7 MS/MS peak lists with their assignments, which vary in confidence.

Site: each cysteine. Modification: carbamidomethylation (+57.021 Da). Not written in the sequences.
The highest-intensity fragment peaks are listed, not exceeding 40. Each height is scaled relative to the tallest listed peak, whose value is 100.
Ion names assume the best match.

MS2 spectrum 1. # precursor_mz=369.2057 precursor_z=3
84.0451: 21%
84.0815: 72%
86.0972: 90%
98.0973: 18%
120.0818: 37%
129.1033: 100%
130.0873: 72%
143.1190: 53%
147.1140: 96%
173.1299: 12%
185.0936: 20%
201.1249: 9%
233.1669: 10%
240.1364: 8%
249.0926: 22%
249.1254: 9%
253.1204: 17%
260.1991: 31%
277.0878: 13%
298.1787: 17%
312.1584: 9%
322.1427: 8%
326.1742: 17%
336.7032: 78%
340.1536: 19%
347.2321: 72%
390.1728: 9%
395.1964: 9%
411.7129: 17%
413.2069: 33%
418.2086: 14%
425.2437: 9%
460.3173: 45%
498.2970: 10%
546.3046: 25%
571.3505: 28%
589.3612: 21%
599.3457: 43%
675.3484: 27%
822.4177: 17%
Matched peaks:
147.1140	y1 +K
260.1991	y2 +I
675.3484	y5 +DHY
822.4177	y6 +F
411.7129	y6^2
546.3046	b4
129.1033	y1-H2O
130.0873	y1-NH3
143.1190	a1
84.0815	immonium K-NH3
86.0972	immonium L/I
120.0818	immonium F
First choice: (ac)-KLFDHYIK
How sure: 0.99
Molecular formula: C54H80N12O13

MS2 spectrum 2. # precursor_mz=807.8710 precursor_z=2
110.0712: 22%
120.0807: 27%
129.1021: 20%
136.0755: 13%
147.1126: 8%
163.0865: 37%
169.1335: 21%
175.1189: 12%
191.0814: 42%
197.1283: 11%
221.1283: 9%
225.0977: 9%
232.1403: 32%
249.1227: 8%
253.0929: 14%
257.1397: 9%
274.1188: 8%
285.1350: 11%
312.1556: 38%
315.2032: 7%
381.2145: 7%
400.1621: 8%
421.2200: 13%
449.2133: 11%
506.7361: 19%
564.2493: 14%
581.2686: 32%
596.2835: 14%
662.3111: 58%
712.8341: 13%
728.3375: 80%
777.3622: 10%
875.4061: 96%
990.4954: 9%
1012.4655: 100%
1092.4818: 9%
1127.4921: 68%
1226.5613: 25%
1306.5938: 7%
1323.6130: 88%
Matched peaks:
175.1189	y1 +R
232.1403	y2 +G
581.2686	y5 +GYE
728.3375	y6 +F
875.4061	y7 +F
1012.4655	y8 +H
506.7361	y8^2
1127.4921	y9 +D
564.2493	y9^2
1226.5613	y10 +V
1323.6130	y11 +P
662.3111	y11^2
712.8341	y12^2 +T
1306.5938	y11-NH3
169.1335	int(PV-CO)
197.1283	int(PV)
225.0977	int(DH-CO)
253.0929	int(DH)
257.1397	int(HF-CO)
285.1350	int(HF)
312.1556	int(PVD)
400.1621	int(DHF)
449.2133	int(PVDH)
596.2835	int(PVDHF)
110.0712	immonium H
120.0807	immonium F
136.0755	immonium Y
First choice: (ac)-FTPVDHFFGYEGR isolated at M+1
How sure: 0.99
Molecular formula: C77H100N18O21

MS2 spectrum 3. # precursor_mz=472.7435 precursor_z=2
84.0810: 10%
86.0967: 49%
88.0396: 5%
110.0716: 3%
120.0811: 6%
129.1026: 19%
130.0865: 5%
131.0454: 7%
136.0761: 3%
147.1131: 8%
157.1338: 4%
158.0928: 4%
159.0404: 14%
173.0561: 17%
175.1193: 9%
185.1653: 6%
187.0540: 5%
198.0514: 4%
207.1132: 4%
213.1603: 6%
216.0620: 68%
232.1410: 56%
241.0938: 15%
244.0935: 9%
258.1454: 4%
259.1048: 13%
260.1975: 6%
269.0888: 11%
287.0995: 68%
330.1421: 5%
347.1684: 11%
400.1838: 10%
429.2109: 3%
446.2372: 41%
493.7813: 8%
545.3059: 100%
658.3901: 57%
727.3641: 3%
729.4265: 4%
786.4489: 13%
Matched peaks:
175.1193	y1 +R
232.1410	y2 +G
347.1684	y3 +D
446.2372	y4 +V
545.3059	y5 +V
658.3901	y6 +I
729.4265	y7 +A
786.4489	y8 +G
158.0928	y1-NH3
330.1421	y3-NH3
429.2109	y4-NH3
173.0561	int(DG)
185.1653	int(IV-CO)
213.1603	int(IV)
86.0967	immonium L/I
88.0396	immonium D
First choice: (ac)-DGAIVVDGR isolated at M+1
How sure: 0.90
Molecular formula: C39H66N12O15

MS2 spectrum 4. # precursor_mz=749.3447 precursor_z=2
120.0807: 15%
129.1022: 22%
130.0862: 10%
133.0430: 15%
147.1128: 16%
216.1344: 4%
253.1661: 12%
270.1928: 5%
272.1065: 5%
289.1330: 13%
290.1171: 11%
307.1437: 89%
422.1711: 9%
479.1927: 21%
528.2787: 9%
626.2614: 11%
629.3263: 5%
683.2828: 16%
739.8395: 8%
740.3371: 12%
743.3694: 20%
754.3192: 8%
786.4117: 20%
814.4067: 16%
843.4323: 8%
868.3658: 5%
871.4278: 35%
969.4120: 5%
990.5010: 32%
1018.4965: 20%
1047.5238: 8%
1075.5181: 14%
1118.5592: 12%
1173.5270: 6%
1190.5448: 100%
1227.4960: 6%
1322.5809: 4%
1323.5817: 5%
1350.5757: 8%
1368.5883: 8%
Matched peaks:
147.1128	y1 +K
307.1437	y2 +C
422.1711	y3 +D
479.1927	y4 +G
626.2614	y5 +F
683.2828	y6 +G
754.3192	y7 +A
868.3658	y8 +N
969.4120	y9 +T
1227.4960	y11 +EE
270.1928	b2 +LR
528.2787	b4 +EE
629.3263	b5 +T
743.3694	b6 +N
814.4067	b7 +A
871.4278	b8 +G
1018.4965	b9 +F
1075.5181	b10 +G
1190.5448	b11 +D
1350.5757	b12 +C
129.1022	y1-H2O
130.0862	y1-NH3
289.1330	y2-H2O
290.1171	y2-NH3
253.1661	b2-NH3
1173.5270	b11-NH3
786.4117	a7
843.4323	a8
990.5010	a9
1047.5238	a10
1322.5809	a12
739.8395	precursor-H2O^2
740.3371	precursor-NH3^2
120.0807	immonium F
133.0430	immonium C(cam)
1323.5817	a12+i
First choice: LREETNAGFGDCK isolated at M+1
How sure: 0.99
Molecular formula: C61H97N19O23S

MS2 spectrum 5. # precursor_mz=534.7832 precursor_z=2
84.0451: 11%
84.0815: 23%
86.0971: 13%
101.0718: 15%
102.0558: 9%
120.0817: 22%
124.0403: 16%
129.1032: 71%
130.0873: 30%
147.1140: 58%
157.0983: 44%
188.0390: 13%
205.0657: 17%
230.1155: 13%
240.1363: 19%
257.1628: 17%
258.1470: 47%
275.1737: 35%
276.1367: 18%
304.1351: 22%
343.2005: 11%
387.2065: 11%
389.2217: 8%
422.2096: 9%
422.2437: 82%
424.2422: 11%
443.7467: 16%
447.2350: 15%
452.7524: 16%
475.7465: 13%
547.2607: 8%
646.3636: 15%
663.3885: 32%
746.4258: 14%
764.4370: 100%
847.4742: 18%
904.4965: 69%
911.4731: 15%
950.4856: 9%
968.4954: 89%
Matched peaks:
147.1140	y1 +K
275.1737	y2 +Q
422.2437	y3 +F
663.3885	y5 +QI
764.4370	y6 +T
911.4731	y7 +M(ox)
968.4954	y8 +G
157.0983	b2 +VG
304.1351	b3 +M(ox)
130.0873	y1-NH3
257.1628	y2-H2O
258.1470	y2-NH3
646.3636	y5-NH3
746.4258	y6-H2O
847.4742	y7-CH4SO
447.2350	y7-H2O^2
904.4965	y8-CH4SO
950.4856	y8-H2O
475.7465	y8-H2O^2
240.1363	b3-CH4SO
129.1032	a2
276.1367	a3
205.0657	int(GM(ox))
230.1155	int(TQ)
343.2005	int(TQI)
389.2217	int(QIF)
84.0451	immonium Q-NH3
84.0815	immonium K-NH3
86.0971	immonium L/I
101.0718	immonium Q
120.0817	immonium F
First choice: VGM(ox)TQIFQK isolated at M+1
How sure: 0.99
Molecular formula: C47H78N12O14S

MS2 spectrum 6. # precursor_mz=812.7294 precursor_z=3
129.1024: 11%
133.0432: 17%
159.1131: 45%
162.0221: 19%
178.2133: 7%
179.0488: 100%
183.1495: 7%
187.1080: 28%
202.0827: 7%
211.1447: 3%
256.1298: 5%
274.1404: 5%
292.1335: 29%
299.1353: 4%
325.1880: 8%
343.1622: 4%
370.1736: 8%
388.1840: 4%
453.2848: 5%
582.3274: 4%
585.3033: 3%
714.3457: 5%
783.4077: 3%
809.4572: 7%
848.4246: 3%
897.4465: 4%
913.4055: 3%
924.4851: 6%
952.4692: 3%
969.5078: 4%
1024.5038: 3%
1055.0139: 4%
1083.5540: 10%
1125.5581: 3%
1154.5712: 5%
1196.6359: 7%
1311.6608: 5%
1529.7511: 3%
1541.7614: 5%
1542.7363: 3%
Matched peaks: nothing assigned
First choice: no reliable match

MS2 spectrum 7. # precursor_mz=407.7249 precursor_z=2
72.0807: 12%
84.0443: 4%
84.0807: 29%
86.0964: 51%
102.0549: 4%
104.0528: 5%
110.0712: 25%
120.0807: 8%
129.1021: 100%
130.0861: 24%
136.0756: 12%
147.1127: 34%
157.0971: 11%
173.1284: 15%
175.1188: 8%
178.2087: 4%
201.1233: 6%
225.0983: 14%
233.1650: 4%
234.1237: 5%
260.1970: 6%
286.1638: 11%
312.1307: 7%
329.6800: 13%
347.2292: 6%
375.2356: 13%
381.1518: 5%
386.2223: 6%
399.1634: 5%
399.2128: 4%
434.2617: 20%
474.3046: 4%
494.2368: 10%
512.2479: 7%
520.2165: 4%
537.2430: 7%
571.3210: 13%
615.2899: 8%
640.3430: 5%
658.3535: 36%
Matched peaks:
147.1127	y1 +K
260.1970	y2 +L
347.2292	y3 +S
434.2617	y4 +S
571.3210	y5 +H
286.1638	y5^2
658.3535	y6 +S
329.6800	y6^2
129.1021	y1-H2O
130.0861	y1-NH3
640.3430	y6-H2O
173.1284	int(SL-CO)
201.1233	int(SL)
225.0983	int(SH)
312.1307	int(SHS)
399.1634	int(SHSS)
84.0807	immonium K-NH3
86.0964	immonium L/I
110.0712	immonium H
First choice: (ac)-ISHSSLK isolated at M+1
How sure: 0.90
Molecular formula: C35H60N10O12

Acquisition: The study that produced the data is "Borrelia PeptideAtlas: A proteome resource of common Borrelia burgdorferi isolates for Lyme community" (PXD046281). The sample under study is from Borreliella burgdorferi.